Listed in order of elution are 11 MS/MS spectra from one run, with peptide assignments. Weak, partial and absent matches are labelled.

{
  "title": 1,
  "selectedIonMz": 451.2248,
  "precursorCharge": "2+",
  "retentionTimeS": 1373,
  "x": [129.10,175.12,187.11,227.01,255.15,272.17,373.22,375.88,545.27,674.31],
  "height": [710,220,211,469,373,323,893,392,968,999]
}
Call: AGVEGDTPR
Conf.: 0.99
Peak assignments: 175.12 -> y1, 255.15 -> y2-NH3, 272.17 -> y2, 373.22 -> y3, 545.27 -> y5, 674.31 -> y6

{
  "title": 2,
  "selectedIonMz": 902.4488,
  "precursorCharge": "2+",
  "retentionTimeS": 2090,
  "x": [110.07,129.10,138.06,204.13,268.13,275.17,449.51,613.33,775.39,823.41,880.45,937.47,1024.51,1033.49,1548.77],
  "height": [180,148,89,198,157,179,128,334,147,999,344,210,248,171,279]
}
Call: unknown

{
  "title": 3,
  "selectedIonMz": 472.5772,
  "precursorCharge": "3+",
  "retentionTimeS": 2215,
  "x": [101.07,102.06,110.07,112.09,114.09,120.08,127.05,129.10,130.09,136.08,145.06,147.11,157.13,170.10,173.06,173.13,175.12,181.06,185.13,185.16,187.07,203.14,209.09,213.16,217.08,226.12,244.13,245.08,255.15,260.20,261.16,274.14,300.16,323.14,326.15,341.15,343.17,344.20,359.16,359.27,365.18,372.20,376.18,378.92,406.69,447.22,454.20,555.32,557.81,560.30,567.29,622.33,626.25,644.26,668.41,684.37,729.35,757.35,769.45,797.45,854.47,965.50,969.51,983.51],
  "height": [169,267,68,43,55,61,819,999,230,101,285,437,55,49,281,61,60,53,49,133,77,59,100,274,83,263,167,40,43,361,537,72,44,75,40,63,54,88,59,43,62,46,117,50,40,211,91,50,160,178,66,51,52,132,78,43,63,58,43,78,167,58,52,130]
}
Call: unassigned

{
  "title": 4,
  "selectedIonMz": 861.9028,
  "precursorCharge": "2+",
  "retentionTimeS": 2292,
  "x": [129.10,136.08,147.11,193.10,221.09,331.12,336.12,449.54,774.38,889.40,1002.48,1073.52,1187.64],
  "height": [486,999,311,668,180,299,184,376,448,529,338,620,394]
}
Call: GYDSAGVAIDGNNNEVK
Conf.: 0.90
Peak assignments: 129.10 -> y1-H2O, 136.08 -> imm. Y, 147.11 -> y1, 193.10 -> a2, 221.09 -> b2, 331.12 -> internal-DSAG, 336.12 -> b3, 774.38 -> y7, 889.40 -> y8, 1002.48 -> y9, 1073.52 -> y10

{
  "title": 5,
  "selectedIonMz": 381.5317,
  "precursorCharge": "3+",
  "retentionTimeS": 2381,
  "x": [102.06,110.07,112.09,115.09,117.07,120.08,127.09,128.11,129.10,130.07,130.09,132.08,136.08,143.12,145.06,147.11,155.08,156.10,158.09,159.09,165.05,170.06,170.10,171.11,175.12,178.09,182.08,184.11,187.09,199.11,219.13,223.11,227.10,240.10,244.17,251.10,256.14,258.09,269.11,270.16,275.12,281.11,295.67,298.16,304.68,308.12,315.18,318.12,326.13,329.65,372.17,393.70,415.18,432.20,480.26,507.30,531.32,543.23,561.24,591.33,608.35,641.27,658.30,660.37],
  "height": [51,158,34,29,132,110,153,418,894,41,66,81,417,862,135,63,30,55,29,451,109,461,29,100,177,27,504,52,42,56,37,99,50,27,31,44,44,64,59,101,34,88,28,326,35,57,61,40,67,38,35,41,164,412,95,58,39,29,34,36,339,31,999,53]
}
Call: AVWKPEPC(cam)R
Conf.: 0.99
Peak assignments: 102.06 -> imm. E, 112.09 -> imm. R-NH3, 143.12 -> a2, 158.09 -> y1-NH3, 159.09 -> imm. W, 171.11 -> b2, 175.12 -> y1, 318.12 -> y2-NH3, 329.65 -> y5++, 393.70 -> y6++, 415.18 -> y3-NH3, 432.20 -> y3, 543.23 -> y4-H2O, 561.24 -> y4, 641.27 -> y5-NH3, 658.30 -> y5

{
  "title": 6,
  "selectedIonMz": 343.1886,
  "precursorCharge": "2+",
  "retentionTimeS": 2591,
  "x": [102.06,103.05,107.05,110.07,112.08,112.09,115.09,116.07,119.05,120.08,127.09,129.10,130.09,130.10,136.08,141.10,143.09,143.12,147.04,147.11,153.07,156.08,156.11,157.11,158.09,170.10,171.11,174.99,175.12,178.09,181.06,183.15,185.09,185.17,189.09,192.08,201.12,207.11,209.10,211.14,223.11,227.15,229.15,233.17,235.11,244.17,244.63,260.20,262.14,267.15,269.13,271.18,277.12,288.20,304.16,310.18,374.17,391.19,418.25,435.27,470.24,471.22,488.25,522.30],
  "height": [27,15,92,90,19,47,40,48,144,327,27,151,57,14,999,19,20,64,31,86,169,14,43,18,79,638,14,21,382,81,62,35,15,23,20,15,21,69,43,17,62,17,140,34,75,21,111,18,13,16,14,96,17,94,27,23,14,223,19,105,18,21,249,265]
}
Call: unknown

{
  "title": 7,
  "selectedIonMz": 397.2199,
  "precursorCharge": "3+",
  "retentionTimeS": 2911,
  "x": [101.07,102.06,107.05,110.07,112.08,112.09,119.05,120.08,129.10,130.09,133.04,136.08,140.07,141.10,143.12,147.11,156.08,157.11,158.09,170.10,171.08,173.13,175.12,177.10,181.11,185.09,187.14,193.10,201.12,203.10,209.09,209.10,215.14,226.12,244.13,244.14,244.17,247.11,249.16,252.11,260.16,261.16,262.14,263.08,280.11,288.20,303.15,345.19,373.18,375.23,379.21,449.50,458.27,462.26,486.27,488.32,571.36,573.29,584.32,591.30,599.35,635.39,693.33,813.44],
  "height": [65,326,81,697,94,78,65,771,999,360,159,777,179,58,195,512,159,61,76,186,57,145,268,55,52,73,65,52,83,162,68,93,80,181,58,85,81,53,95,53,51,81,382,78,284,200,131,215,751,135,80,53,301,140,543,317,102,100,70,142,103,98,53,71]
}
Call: RSELLESLDK
Conf.: 0.99
Peak assignments: 102.06 -> imm. E, 112.09 -> imm. R-NH3, 129.10 -> y1-H2O, 130.09 -> y1-NH3, 147.11 -> y1, 244.13 -> y2-H2O, 244.14 -> b2, 262.14 -> y2, 345.19 -> a3, 373.18 -> b3, 458.27 -> a4, 462.26 -> y4, 486.27 -> b4, 571.36 -> a5, 573.29 -> y5-H2O, 591.30 -> y5, 599.35 -> b5

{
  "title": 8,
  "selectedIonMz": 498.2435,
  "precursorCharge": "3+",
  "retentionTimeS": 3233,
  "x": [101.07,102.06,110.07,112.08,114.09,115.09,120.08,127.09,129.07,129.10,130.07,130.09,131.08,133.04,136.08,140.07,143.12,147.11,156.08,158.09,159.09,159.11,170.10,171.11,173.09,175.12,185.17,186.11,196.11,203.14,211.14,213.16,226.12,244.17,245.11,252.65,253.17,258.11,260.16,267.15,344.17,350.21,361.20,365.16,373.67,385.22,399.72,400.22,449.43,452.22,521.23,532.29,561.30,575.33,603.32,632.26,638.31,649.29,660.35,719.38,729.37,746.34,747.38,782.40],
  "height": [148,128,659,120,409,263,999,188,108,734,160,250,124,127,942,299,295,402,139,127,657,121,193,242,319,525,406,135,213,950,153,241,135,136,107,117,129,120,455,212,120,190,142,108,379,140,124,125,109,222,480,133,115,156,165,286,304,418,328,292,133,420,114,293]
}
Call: LRDFAGSPQC(cam)WR
Conf.: 0.99
Peak assignments: 101.07 -> imm. Q, 120.08 -> imm. F, 127.09 -> b2-NH3++, 133.04 -> imm. C(cam), 158.09 -> y1-NH3, 159.09 -> imm. W, 175.12 -> y1, 253.17 -> b2-NH3, 344.17 -> y2-NH3, 361.20 -> y2, 365.16 -> y5-NH3++, 373.67 -> y5++, 385.22 -> b3, 521.23 -> y3, 532.29 -> b4, 575.33 -> a5, 603.32 -> b5, 632.26 -> y4-NH3, 649.29 -> y4, 660.35 -> b6, 719.38 -> a7, 729.37 -> b7-H2O, 746.34 -> y5, 747.38 -> b7

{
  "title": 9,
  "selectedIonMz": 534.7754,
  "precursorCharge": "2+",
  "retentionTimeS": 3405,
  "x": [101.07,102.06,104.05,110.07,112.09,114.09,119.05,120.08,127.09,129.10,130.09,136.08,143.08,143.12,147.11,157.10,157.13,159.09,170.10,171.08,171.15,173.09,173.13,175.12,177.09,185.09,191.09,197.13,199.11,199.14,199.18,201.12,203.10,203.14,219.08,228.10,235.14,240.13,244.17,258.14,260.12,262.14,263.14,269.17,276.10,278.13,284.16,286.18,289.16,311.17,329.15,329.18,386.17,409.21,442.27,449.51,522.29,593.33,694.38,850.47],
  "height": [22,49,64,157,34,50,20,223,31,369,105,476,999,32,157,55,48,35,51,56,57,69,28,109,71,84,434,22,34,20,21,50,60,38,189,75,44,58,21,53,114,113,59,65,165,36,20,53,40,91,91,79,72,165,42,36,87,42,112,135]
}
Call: SMGVTALFDK
Conf.: 0.99
Peak assignments: 104.05 -> imm. M, 120.08 -> imm. F, 129.10 -> y1-H2O, 130.09 -> y1-NH3, 147.11 -> y1, 191.09 -> a2, 219.08 -> b2, 240.13 -> internal-GVT-H2O, 258.14 -> internal-GVT, 262.14 -> y2, 276.10 -> b3, 286.18 -> internal-TAL, 329.18 -> internal-GVTA, 409.21 -> y3, 522.29 -> y4, 593.33 -> y5, 694.38 -> y6, 850.47 -> y8

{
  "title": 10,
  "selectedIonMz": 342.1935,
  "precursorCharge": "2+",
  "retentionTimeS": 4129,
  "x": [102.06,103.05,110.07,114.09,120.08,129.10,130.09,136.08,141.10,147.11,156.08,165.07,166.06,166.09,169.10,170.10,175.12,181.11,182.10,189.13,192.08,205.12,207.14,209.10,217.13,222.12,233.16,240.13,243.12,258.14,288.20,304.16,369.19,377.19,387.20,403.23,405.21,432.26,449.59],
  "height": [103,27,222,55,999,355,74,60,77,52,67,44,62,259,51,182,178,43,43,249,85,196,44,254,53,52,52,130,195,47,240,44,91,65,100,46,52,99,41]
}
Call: unknown

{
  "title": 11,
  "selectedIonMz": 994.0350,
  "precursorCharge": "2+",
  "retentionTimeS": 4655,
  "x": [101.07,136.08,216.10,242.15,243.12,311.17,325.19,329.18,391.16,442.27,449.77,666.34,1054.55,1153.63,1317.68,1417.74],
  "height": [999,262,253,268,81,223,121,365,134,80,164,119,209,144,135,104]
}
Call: LSQLQTYVIQFDQYIK
Conf.: 0.90
Peak assignments: 101.07 -> imm. Q, 136.08 -> imm. Y, 216.10 -> internal-SQ, 242.15 -> internal-QL, 311.17 -> b3-H2O, 329.18 -> b3, 391.16 -> internal-QFD, 442.27 -> b4, 666.34 -> y5, 1054.55 -> y8, 1153.63 -> y9, 1417.74 -> y11

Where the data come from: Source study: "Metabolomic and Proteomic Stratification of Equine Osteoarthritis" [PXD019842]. Sample origin: Equus caballus. Sample details: material: synovial fluid; extract: ProteoMiner depleted. The sample was digested using trypsin. Data were collected on Q Exactive.